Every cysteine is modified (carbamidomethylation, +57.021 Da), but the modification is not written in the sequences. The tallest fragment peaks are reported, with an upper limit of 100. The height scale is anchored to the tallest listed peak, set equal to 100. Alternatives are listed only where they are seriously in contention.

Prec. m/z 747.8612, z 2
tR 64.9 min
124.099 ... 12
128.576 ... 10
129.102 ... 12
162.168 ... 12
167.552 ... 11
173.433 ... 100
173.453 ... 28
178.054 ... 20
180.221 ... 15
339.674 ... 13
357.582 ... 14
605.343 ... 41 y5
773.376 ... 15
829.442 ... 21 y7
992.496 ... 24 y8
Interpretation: ASASWYSHPVYAR (good, 90%)
Modified residues: none
Chemical formula: C69H95N19O19
Calculated mass: 1493.7052 Da
Precursor mass error: +1.8 ppm
Explained intensity: 24%
Bond coverage: 3 of 12
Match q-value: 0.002
Protein match: Gem-associated protein 8 (Gemin8, Q8BHE1)
Measured neutral mass: 1493.708 Da
Order taken from the database: A1-W5, S7-H8, P9-R13

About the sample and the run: Species of origin: Mus musculus. Sample details: material: testis lysate; treatment: SLX/SLXL1 antibody immunoprecipitation. enzyme=trypsin. The technique used to fragment the peptides was HCD.